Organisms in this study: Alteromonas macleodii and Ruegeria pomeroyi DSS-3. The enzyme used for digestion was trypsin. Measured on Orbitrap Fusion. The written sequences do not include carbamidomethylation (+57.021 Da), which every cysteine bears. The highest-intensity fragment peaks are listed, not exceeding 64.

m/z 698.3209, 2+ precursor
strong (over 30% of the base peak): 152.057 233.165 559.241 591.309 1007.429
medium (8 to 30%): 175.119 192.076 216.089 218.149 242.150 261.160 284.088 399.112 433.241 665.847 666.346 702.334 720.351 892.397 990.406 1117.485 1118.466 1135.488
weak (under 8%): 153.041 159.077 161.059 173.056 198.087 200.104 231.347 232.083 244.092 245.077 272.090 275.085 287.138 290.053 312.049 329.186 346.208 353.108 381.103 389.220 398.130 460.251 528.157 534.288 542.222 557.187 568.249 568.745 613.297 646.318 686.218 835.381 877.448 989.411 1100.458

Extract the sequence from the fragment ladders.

For precursor m/z 698.3209 and charge 2+: neutral mass 1394.627 Da.

Here is the y series, read from the C-terminus and starting from water plus a proton (19.018):
y2 218.149: +199.131 = a gap that could be A + K
y3 346.208: +128.059 = Q
y4 433.241: +87.033 = S
y5 534.288: +101.047 = T
y6 591.309: +57.021 = G
y7 720.351: +129.042 = E
y8 835.381: +115.030 = D
y9 892.397: +57.016 = G
y10 1007.429: +115.032 = D
y11 1135.488: +128.059 = Q
Going from the last y ion to the whole peptide (MH+): 260.15 = a gap that could be F + L/I

Reading from the N-terminal end, the b series starts at a proton (1.007):
b2 261.160: +260.153 = a gap that could be F + L/I
b3 389.220: +128.060 = Q

From these steps alone: [gap 260.153]QDGDEGTSQ[gap 199.131].

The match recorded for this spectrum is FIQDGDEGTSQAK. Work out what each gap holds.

260.153 = FI (calculated 260.152)
199.131 = AK (calculated 199.132)
Its calculated mass is 1394.631 Da, and the precursor gives 1394.627.

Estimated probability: 99%
Ion assignments: 159.077 -> int GT, 173.056 -> int DG, 200.104 -> int QA, 218.149 -> y2, 233.165 -> a2, 242.150 -> int IQ, 244.092 -> int QD, 245.077 -> int DE, 261.160 -> b2, 329.186 -> y3-NH3, 346.208 -> y3, 389.220 -> b3, 433.241 -> y4, 534.288 -> y5, 559.241 -> y11-H2O++, 568.249 -> y11++, 591.309 -> y6, 702.334 -> y7-H2O, 720.351 -> y7, 835.381 -> y8, 892.397 -> y9, 989.411 -> y10-H2O, 990.406 -> y10-NH3, 1007.429 -> y10, 1117.485 -> y11-H2O, 1118.466 -> y11-NH3, 1135.488 -> y11